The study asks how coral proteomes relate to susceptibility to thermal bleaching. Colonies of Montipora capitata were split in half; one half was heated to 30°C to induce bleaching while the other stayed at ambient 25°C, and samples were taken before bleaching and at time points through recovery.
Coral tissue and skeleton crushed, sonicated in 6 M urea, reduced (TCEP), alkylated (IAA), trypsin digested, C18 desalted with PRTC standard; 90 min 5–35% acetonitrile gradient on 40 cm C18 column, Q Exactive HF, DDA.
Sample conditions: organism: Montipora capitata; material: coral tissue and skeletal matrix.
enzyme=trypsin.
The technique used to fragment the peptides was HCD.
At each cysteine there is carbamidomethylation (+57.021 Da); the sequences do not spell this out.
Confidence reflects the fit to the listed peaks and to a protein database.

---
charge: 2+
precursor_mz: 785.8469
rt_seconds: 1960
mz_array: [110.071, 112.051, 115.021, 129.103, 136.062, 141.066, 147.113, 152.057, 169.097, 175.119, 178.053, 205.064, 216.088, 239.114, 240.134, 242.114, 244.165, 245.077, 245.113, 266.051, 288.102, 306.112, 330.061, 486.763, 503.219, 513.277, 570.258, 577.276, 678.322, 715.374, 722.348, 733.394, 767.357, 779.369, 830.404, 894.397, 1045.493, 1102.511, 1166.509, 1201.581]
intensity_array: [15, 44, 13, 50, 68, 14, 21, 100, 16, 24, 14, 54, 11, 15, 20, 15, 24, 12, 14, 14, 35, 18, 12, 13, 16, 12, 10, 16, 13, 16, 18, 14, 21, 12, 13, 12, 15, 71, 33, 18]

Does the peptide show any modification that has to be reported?
Yes, list oxidation on M1 and oxidation on M13.

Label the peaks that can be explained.
175.12 y1 +R | 577.28 y5 | 678.32 y6 +T | 779.37 y7 +T | 894.40 y8 +D | 1166.51 y11 +GSQ | 205.06 b2 +M(+15.99)G | 306.11 b3 +T | 513.28 y5-CH4SO | 715.37 y7-CH4SO | 830.40 y8-CH4SO | 1045.49 y10-CH4SO | 1102.51 y11-CH4SO | 1201.58 y12-CH4SO | 141.07 b2-CH4SO | 242.11 b3-CH4SO | 288.10 b3-H2O

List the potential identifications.
M(+15.99)GTVGSQDTTGPM(+15.99)TR
Match confidence: 99%
Close rivals: nothing close